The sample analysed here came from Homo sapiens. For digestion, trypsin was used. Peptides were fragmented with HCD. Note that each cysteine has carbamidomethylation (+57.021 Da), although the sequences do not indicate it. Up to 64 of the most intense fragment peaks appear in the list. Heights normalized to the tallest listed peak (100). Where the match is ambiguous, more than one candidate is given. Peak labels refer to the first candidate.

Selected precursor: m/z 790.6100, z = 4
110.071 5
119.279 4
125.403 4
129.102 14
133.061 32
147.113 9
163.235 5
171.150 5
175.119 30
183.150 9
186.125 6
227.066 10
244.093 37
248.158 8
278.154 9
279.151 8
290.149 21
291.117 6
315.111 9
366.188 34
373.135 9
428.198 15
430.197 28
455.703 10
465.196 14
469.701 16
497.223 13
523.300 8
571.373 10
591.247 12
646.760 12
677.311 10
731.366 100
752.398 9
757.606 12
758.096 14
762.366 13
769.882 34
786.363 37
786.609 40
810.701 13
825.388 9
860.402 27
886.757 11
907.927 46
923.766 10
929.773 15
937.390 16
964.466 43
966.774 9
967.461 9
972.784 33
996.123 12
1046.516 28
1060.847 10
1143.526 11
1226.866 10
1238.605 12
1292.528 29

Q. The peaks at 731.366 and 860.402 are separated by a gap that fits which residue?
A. A gap of 129.036 fits glutamate (E), residue mass 129.043.

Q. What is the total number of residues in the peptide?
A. 26 residues.

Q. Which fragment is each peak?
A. immonium H = 110.071, y1 = 175.119, GK internal = 186.125, b2-NH3 = 227.066, b2 = 244.093, y2 = 290.149, y6^2+ = 366.188, b3 = 373.135, b8^2+ = 469.701, y11^2+ = 677.311, y6 = 731.366, y13^2+ = 769.882, p-NH3^4+ = 786.363, p-NH3^4+ isotope = 786.609, y14-H2O^2+ = 825.388, y7 = 860.402, y22^3+ = 886.757, y15^2+ = 907.927, y23^3+ = 929.773, y16^2+ = 964.466, y24^3+ = 972.784, y10 = 1238.605

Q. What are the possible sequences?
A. DQEEGKNHMYLFEGKDYSKEPSKEDR (high)

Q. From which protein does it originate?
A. Chromodomain-helicase-DNA-binding protein 1-like (CHD1L, Q86WJ1), residues 564 to 589.